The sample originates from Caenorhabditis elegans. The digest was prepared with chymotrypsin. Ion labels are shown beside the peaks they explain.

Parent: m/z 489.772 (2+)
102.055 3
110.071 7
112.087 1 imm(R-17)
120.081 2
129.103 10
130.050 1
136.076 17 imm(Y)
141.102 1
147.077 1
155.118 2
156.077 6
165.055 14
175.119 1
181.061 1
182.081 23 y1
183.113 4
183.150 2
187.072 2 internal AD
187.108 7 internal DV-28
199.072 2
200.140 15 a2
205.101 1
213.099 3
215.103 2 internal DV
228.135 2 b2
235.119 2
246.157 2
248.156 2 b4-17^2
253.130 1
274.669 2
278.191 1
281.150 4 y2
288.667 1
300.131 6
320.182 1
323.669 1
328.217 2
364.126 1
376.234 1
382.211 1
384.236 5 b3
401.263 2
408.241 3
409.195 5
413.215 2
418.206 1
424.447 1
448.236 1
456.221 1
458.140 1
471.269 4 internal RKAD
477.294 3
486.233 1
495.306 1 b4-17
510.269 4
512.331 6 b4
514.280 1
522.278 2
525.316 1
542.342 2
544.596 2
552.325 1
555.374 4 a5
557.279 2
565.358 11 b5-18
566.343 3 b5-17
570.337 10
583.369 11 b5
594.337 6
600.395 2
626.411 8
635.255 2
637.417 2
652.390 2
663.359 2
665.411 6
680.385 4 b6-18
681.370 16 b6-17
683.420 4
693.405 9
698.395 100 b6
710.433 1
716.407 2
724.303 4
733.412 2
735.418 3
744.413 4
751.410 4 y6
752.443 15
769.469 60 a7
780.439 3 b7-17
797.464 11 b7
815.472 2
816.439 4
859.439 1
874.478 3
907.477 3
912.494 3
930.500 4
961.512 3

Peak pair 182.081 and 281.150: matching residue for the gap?
That is a gap of 99.069, so it matches valine (V) (residue mass 99.068).

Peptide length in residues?
8 amino acid residues.

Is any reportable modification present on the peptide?
No modification to report.

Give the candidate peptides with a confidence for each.
NLRKADVY - secure, 99%